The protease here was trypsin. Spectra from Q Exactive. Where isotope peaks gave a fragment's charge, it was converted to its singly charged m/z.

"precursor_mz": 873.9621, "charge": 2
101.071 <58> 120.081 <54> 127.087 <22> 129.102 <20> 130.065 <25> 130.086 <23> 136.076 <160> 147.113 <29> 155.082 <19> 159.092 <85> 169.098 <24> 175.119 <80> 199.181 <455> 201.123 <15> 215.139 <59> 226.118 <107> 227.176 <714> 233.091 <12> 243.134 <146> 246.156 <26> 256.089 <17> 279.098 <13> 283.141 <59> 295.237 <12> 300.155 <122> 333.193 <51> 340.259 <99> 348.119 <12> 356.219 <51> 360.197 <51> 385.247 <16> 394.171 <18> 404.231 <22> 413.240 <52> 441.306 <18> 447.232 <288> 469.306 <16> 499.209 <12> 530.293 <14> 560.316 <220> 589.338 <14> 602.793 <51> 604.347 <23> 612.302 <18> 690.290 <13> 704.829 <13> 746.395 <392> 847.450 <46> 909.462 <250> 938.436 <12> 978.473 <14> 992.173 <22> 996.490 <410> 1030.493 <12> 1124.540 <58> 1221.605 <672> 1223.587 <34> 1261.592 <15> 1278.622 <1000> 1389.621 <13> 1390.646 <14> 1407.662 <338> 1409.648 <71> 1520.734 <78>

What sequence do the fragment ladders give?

With a charge of 2+, the precursor at m/z 873.9621 amounts to 1745.910 Da as a neutral molecule.

y series, read from the C-terminus, starting from water plus a proton (19.018):
y1 175.119: +156.101 = R
y2 246.156: +71.037 = A
y3 360.197: +114.041 = N
y4 447.232: +87.035 = S
y5 560.316: +113.084 = L/I
y6 746.395: +186.079 = W
y7 909.462: +163.067 = Y
y8 996.490: +87.028 = S
y9 1124.540: +128.050 = Q
y10 1221.605: +97.065 = P
y11 1278.622: +57.017 = G
y12 1407.662: +129.040 = E
Step from the final y ion to the whole peptide (MH+): 339.25 = a gap, left open

b fragments, read from the N-terminus, starting with one proton (1.007):
b2 227.176: +226.169 = maybe L/I + L/I
b3 340.259: +113.083 = L/I
b4 469.306: +129.047 = E

Together the steps give {226.169}LEGPQSYWLSNAR, with each open stretch written as its mass. L = Leu or Ile.

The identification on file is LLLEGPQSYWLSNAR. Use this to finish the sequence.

Gap 226.169 -> LL (226.168)
Its calculated mass is 1745.910 Da, and the precursor gives 1745.910.

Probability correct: 0.99
Annotation: 1278.622 = y11, 227.176 = b2, 1221.605 = y10, 199.181 = a2, 996.490 = y8, 746.395 = y6, 1407.662 = y12, 447.232 = y4, 909.462 = y7, 560.316 = y5, 136.076 = imm. Y, 243.134 = int LE, 300.155 = int LEG, 226.118 = int PQ, 340.259 = b3, 159.092 = imm. W, 175.119 = y1, 283.141 = int GPQ, 215.139 = int LE-CO, 101.071 = imm. Q, 1124.540 = y9, 413.240 = int LLEG, 360.197 = y3, 356.219 = int LLE, 602.793 = y10-NH3++, 246.156 = y2, 127.087 = int GP-CO, 155.082 = int GP, 441.306 = a4, 469.306 = b4, 1261.592 = y11-NH3, 201.123 = int LS, 978.473 = y8-H2O, 1390.646 = y12-NH3